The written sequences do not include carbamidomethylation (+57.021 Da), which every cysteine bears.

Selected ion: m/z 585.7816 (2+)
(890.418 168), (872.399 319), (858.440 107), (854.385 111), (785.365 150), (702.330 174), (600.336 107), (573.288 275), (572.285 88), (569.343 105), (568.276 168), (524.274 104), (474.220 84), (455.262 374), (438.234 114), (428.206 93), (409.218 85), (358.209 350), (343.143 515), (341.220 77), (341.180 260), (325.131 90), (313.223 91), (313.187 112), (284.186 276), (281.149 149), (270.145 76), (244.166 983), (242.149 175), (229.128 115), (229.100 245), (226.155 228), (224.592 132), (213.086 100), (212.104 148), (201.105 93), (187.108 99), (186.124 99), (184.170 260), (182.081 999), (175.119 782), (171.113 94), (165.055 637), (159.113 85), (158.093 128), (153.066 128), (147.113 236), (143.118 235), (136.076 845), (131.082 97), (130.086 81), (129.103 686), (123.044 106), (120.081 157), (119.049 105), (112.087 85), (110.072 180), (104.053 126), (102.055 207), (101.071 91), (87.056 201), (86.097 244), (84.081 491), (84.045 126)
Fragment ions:
* 84.05 = Imm-E-18
* 84.08 = Imm-K-17
* 102.06 = Imm-E
* 136.08 = Imm-Y
* 182.08 = y1
* 281.15 = y2
* 341.18 = b3-18
* 474.22 = b4
* 573.29 = b5
* 702.33 = b6
* 785.37 = b7-18
* 872.40 = b8-18
* 890.42 = b8
Suggested sequence: KTEDVETSVY
Certainty: 0.99
Runners-up: none
Theoretical neutral mass: 1169.5452 Da | Precursor mass error: +2.9 ppm | Explained intensity: 29% | Protein: DNA-directed RNA polymerase subunit beta' (rpoC, A0ABY6I9X6) | Protein positions: 907-916 | Protein's organism: Streptomyces peucetius | Peptide ends: one end was not made by the enzyme | Order not fixed by the main ion series: K1-D4, T7-S8

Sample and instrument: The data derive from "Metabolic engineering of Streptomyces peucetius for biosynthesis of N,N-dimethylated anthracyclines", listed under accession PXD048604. The biological source of the sample is Streptomyces peucetius subsp. caesius. Digestion of the proteins employed trypsin. How were the spectra acquired? On Q Exactive HF, using HCD.